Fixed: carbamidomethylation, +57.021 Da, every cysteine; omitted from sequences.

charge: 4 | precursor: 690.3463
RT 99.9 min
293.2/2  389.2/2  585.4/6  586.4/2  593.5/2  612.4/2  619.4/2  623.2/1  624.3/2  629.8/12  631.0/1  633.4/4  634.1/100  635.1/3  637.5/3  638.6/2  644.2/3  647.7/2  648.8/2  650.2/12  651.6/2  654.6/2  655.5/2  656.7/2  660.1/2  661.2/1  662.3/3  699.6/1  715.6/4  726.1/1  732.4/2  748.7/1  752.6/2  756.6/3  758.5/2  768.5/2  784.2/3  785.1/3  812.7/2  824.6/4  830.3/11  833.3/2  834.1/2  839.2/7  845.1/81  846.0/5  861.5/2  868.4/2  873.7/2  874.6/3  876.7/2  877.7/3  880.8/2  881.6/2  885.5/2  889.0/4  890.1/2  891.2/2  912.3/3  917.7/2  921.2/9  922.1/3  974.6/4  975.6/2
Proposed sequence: ILPYQQGDFEALYEALEGNPVTIR with a sodium ion in place of a proton (+21.982 Da) (unlocalised)
Confidence in the match: 40%
Observed mass: 2757.356 Da
What each peak is: 845.1 [b14(2+)]; 585.4 [y5]; 756.6 [y7]; 885.5 [y8]; 586.4 [y5 isotope]

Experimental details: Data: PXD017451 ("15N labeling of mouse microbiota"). Conditions of this sample: organism: Mus musculus gut microbiota; material: stool; treatment: 15N-labelled diet; mixture: labelled sample plus unlabelled day 0 reference. Proteins were proteolysed with trypsin. Fragmentation by CID; spectra measured on LTQ Orbitrap Elite. Fragment tolerance: 0.5 m/z.